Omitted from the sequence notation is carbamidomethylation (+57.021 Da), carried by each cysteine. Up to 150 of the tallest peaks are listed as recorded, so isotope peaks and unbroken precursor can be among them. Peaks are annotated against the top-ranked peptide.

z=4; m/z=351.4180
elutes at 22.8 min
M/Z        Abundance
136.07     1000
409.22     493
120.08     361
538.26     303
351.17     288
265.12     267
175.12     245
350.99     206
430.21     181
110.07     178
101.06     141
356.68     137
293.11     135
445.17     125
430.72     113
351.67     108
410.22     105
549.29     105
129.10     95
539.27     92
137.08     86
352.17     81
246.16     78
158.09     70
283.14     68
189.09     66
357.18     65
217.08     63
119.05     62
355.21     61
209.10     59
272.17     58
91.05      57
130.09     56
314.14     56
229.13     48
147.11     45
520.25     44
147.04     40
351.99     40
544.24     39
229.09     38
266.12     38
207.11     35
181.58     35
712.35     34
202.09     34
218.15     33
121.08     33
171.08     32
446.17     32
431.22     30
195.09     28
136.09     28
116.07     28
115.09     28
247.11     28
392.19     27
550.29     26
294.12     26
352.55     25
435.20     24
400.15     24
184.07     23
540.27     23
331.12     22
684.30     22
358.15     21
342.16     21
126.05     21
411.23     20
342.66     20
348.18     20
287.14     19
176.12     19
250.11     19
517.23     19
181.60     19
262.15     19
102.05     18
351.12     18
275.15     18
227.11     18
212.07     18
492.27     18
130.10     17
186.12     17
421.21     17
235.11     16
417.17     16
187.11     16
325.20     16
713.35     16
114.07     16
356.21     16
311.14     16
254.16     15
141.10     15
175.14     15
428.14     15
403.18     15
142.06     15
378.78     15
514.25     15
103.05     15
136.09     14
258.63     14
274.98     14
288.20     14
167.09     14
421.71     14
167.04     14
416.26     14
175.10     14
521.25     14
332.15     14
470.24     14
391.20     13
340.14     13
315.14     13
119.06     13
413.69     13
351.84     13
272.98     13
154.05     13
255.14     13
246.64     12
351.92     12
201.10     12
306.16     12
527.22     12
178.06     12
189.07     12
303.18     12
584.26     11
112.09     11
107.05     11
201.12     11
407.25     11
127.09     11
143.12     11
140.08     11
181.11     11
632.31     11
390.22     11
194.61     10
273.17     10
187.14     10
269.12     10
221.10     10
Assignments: {"147.11": "y1 +K", "218.15": "y2 +A", "355.21": "y3 +H", "492.27": "y4 +H", "246.64": "y4²⁺", "549.29": "y5 +G", "275.15": "y5²⁺", "712.35": "y6 +Y", "356.68": "y6²⁺", "430.21": "y7²⁺ +F", "287.14": "y7³⁺", "217.08": "b2 +SE", "331.12": "b3 +N", "445.17": "b4 +N", "544.24": "b5 +V", "129.10": "y1-H2O", "130.09": "y1-NH3", "201.12": "y2-NH3", "428.14": "b4-NH3", "527.22": "b5-NH3", "189.09": "a2", "417.17": "a4", "167.09": "int(GH-CO)", "181.11": "int(HA-CO)", "195.09": "int(GH)", "201.10": "int(NN-CO)", "209.10": "int(HA)", "229.09": "int(NN)", "283.14": "int(FY-CO)", "311.14": "int(FY)", "332.15": "int(GHH)", "403.18": "int(GHHA)", "102.05": "immonium E", "110.07": "immonium H", "120.08": "immonium F", "136.07": "immonium Y", "121.08": "immonium F+i", "137.08": "immonium Y+i", "356.21": "y3+i", "357.18": "y6²⁺+i", "430.72": "y7²⁺+i", "431.22": "y7²⁺+2i", "446.17": "b4+i", "550.29": "y5+i"}
Peptide: SENNVFYGHHAK (99%)
Calculated mass: 1401.6426 Da; Backbone bonds with an ion: 10 of 11; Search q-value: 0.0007; From protein: WD repeat-containing protein 1 (WDR1, O75083); Measured neutral mass: 1401.643 Da; Specificity: one end was not made by the enzyme; Order not shown by the fragments: S1-E2

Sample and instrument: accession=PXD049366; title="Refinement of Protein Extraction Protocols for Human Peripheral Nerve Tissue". Sample origin: Homo sapiens. Sample details: material: sural nerve tissue, fresh frozen; extract: RIPA buffer then 8 M urea, Bullet Blender; dose: 4700 µg tissue. Digestion enzyme: trypsin. Spectra from Orbitrap Eclipse, fragmentation method HCD.